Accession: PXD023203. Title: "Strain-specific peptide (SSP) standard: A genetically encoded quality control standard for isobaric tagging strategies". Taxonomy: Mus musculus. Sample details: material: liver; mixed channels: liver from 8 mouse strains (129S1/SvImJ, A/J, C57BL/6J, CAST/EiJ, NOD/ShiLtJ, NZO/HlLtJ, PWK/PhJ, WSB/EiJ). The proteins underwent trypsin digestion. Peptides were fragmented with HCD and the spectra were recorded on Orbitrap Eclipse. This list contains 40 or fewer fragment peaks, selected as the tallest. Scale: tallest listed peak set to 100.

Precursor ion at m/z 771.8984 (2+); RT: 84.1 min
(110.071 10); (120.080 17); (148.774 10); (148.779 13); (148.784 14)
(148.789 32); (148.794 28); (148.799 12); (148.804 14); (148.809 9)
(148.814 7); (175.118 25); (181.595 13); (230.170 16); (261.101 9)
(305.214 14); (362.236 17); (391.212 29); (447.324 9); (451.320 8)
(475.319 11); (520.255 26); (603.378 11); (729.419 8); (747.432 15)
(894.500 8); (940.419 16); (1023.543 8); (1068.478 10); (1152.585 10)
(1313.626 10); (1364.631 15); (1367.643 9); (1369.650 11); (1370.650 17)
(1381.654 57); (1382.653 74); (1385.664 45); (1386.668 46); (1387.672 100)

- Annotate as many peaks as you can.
  175.118: y1+ +R, 391.212: y3+ +LC, 520.255: y4+ +E, 940.419: y8+, 1068.478: y9+ +Q, 362.236: b1+ +[+304.2071]-G, 475.319: b2+ +L, 603.378: b3+ +Q, 747.432: b5+ +GS, 894.500: b6+ +F, 1023.543: b7+ +E, 1152.585: b8+ +E, 261.101: y2-NH3+, 729.419: b5-H2O+, 447.324: a2+, 120.080: imm F, 305.214: tag ion

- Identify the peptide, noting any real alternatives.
  [+304.2071]-GLQGSFEELCR
P(correct): 99%
Other contenders: none

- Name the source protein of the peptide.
  Long-chain-fatty-acid--CoA ligase 1 (Acsl1, P41216), residues 617 to 627.

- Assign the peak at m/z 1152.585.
  m/z 1152.585 is identified as b8+, representing the first 8 residues (GLQGSFEE), charge 1+.

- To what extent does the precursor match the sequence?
  That is an error of -0.7 ppm, since the calculated m/z is 771.8989.

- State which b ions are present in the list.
  b1, b2, b3, b5, b6, b7 and b8.